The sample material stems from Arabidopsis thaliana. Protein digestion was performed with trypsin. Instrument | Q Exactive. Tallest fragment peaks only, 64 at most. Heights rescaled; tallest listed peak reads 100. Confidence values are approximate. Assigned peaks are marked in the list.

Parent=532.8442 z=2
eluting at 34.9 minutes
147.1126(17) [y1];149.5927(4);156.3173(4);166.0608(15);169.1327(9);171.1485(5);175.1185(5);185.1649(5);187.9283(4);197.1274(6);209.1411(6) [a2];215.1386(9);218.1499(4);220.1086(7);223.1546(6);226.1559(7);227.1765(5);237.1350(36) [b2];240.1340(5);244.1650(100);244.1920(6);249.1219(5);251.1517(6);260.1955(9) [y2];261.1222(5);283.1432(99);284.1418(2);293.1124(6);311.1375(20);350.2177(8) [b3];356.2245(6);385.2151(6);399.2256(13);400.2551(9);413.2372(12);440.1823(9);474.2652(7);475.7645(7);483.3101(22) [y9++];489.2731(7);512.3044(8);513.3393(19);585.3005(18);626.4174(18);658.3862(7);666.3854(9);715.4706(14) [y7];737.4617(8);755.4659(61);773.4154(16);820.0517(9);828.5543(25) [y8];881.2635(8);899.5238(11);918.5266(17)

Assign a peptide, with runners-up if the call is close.
VHISALALLK (prob. 99%)
Likely also present: FYEILGVPK (2+), giving y2 244.1650, b2 311.1375, y4 400.2551, b3 440.1823, y5 513.3393, y7 755.4659, y8 918.5266